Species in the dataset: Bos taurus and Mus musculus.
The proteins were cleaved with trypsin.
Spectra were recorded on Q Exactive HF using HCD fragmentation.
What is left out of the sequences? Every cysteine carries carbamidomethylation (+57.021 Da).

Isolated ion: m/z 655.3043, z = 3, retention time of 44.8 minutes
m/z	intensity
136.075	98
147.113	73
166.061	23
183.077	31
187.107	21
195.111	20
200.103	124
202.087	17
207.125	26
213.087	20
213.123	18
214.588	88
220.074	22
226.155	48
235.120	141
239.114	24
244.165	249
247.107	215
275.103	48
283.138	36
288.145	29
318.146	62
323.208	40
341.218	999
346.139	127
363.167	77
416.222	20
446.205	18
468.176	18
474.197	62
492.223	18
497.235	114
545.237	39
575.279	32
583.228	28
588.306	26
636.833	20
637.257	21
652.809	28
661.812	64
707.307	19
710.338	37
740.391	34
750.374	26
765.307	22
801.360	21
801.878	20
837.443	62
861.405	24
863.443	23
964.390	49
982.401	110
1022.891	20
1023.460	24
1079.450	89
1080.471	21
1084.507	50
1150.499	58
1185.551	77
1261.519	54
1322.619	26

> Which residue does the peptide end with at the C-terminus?
Lysine, symbol K.

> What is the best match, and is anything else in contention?
(-17.03)-QYAQAPHTCSPGQVDPPK
Estimated confidence: 99%

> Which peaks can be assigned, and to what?
341.218: y3; 244.165: y2; 247.107: a2; 235.120: internal PH; 346.139: b3; 200.103: internal AQ; 497.235: internal PGQVD; 136.075: immonium Y; 363.167: internal YAQ; 1185.551: y11; 147.113: y1; 661.812: y12++; 474.197: b4; 318.146: a3; 837.443: y8; 1084.507: y10; 226.155: y2-H2O; 275.103: b2; 323.208: y3-H2O; 545.237: b5; 710.338: y13++; 283.138: internal PGQ; 740.391: y7; 583.228: internal PHTCS; 652.809: y12-H2O++; 207.125: internal PH-CO; 1322.619: y12; 239.114: internal HT; 195.111: internal PP; 213.087: internal DP; 446.205: a4

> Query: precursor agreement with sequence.
Against the calculated m/z of 655.3037, the error is +0.8 ppm.